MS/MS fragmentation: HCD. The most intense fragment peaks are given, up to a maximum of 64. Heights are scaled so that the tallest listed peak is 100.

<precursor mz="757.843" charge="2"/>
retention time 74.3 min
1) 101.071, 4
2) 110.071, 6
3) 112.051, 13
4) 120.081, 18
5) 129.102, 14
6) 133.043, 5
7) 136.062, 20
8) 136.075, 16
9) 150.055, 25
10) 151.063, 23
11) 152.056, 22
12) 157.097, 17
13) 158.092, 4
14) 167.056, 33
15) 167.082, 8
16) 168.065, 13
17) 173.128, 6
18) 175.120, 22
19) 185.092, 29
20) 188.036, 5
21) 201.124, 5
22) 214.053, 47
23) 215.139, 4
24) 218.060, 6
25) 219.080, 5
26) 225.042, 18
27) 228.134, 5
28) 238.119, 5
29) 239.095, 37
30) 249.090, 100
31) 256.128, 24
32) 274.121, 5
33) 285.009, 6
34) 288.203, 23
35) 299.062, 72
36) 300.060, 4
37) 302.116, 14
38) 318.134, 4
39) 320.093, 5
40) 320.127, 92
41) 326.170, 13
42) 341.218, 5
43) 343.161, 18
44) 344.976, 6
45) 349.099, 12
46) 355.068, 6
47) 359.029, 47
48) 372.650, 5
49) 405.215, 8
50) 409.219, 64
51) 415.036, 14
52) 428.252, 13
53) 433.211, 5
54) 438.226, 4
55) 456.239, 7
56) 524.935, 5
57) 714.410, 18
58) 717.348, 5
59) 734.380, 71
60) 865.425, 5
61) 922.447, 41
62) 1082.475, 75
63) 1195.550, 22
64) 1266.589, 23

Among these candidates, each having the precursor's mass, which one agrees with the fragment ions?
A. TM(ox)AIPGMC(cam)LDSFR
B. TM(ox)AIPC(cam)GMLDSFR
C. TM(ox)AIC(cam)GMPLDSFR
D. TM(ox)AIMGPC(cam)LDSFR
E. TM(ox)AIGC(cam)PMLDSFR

The answer is C, TM(ox)AIC(cam)GMPLDSFR.

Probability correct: 0.99
Assignments:
249.090 → b2
320.127 → b3
1082.475 → y9
734.380 → y6
409.219 → y3
922.447 → y8
185.092 → b2-CH4SO
256.128 → b3-CH4SO
1266.589 → y11
175.120 → y1
1195.550 → y10
120.081 → immonium F
302.116 → b3-H2O
326.170 → int. PLD
349.099 → int. C(cam)GM
405.215 → a4
218.060 → int. C(cam)G
433.211 → b4
717.348 → y6-NH3
219.080 → int. M(ox)A
865.425 → y7
274.121 → int. IC(cam)
133.043 → immonium C(cam)
158.092 → y1-NH3